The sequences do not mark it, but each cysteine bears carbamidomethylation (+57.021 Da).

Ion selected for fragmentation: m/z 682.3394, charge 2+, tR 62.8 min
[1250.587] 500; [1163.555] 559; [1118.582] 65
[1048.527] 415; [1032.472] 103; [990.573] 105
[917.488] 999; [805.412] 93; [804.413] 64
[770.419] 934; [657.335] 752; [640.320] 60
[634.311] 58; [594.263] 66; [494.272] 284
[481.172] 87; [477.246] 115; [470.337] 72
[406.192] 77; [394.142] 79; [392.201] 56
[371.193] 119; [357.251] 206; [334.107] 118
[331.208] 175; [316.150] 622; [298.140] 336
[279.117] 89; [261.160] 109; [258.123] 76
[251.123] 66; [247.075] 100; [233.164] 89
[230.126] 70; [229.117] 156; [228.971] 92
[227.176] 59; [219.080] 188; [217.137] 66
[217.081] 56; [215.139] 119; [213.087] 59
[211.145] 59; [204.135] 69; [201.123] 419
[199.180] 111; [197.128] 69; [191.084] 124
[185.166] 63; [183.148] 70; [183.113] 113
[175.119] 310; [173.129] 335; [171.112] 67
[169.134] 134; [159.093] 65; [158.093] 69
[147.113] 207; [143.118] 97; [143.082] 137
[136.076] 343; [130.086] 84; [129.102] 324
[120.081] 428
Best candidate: ISDMFLYYGVR
Match confidence: 99%
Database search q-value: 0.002
Stretches of unproven order: G9-V10
Marked peaks: y1 (175.119), y3 (331.208), y4 (494.272), y5 (657.335), y6 (770.419), y7 (917.488), y8 (1048.527), y9 (1163.555), y10 (1250.587), b2 (201.123), b3 (316.150), b5 (594.263), y1-NH3 (158.093), y4-NH3 (477.246), b2-H2O (183.113), b3-H2O (298.140), a2 (173.129), internal DM-CO (219.080), internal FL-CO (233.164), internal DM (247.075), internal MF-CO (251.123), internal FL (261.160), internal MF (279.117), internal SDM (334.107), internal MFL (392.201), internal DMF (394.142), internal SDMF (481.172), Imm-F (120.081), Imm-Y (136.076)

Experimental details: Sample conditions: organism: Metallosphaera javensis and Candidatus Micrarchaeota ARM-1; material: whole cells; treatment: co-culture with symbiont ARM-1. Enzyme used for proteolysis: trypsin. Setup: Orbitrap Exploris 480, HCD.